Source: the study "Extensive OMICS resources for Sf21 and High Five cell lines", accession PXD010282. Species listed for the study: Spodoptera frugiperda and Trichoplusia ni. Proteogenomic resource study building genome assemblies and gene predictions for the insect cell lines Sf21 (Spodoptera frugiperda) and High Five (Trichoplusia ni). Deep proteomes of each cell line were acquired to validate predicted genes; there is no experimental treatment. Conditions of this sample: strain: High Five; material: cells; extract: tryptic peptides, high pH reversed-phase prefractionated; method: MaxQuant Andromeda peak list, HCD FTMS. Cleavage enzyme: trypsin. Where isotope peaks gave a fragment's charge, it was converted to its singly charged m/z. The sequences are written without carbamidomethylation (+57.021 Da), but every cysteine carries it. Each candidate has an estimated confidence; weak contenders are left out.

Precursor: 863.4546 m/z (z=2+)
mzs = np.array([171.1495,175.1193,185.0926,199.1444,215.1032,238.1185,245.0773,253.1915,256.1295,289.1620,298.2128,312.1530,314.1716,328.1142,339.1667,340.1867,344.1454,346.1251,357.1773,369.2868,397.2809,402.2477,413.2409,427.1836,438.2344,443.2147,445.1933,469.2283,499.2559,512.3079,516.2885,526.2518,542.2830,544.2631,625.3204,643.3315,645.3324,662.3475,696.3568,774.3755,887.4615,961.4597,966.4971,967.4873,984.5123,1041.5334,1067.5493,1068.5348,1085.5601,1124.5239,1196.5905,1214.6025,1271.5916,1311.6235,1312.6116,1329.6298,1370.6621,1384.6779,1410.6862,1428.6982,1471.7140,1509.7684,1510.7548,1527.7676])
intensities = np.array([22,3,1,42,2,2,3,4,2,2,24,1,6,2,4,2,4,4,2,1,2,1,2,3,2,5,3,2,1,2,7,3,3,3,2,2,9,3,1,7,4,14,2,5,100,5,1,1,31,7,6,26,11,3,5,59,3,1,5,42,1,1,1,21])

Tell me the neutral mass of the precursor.
Applying (m/z − 1.00728) × 2 yields 1724.895 Da.

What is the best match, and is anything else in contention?
VVVVDETPLEENLNR [0.99]

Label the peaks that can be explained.
175.1193,y1
289.1620,y2
402.2477,y3
516.2885,y4
645.3324,y5
774.3755,y6
887.4615,y7
984.5123,y8
1085.5601,y9
1214.6025,y10
1329.6298,y11
1428.6982,y12
1527.7676,y13
199.1444,b2
298.2128,b3
397.2809,b4
512.3079,b5
966.4971,y8-18
967.4873,y8-17
1067.5493,y9-18
1068.5348,y9-17
1196.5905,y10-18
1311.6235,y11-18
1312.6116,y11-17
1410.6862,y12-18
1509.7684,y13-18
171.1495,a2
369.2868,a4
215.1032,int VD
245.0773,int DE
314.1716,int VVD
328.1142,int DET-18
339.1667,int ENL-18
340.1867,int PLE
344.1454,int VDE
346.1251,int DET
357.1773,int ENL
413.2409,int VVVD
443.2147,int VVDE
445.1933,int VDET
469.2283,int PLEE
696.3568,int PLEENL

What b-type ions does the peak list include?
b2, b3, b4 and b5.

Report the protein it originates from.
Coiled-coil domain-containing protein 124 isoform X1 (LOC113496669, A0A7E5VU16, Trichoplusia ni), residues 118 to 132.

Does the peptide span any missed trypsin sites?
None.

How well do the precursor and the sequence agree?
That is an error of +0.1 ppm, since the calculated m/z is 863.4545.